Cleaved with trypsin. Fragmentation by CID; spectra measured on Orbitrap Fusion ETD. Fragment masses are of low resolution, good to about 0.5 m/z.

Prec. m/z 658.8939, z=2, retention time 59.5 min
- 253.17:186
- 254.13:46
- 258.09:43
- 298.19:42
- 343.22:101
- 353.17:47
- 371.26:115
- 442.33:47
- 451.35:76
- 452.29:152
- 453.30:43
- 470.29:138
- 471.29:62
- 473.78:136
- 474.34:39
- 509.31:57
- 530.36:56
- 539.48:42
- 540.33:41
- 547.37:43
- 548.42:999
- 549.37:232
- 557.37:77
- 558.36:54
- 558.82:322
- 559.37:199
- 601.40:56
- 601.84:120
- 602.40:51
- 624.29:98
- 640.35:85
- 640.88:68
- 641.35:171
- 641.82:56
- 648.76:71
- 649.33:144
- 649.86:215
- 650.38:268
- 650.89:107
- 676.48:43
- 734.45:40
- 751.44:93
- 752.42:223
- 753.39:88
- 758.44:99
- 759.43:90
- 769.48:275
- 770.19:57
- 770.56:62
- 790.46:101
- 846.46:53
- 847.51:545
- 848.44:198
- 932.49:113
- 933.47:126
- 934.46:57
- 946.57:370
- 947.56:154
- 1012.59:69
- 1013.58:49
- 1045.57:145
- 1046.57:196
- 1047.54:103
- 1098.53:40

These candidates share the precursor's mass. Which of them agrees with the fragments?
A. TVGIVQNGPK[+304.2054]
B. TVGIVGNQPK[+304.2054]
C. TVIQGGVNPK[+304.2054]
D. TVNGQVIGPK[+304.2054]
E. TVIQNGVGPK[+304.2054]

Chosen: B (TVGIVGNQPK[+304.2054]).

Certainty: firm, 99%
Assignments: {"258.09": "b3", "343.22": "a4", "353.17": "b4-H2O", "371.26": "b4", "442.33": "a5", "451.35": "y1", "452.29": "b5-H2O", "470.29": "b5", "473.78": "y6^2", "509.31": "b6-H2O", "548.42": "y2", "549.37": "y2 iso1", "558.82": "y8^2", "624.29": "b7-NH3", "641.35": "b7", "649.86": "precursor-H2O^2", "676.48": "y3", "751.44": "b8-H2O", "752.42": "b8-NH3", "753.39": "b8-NH3 iso1", "769.48": "b8", "790.46": "y4", "847.51": "y5", "946.57": "y6", "947.56": "y6 iso1"}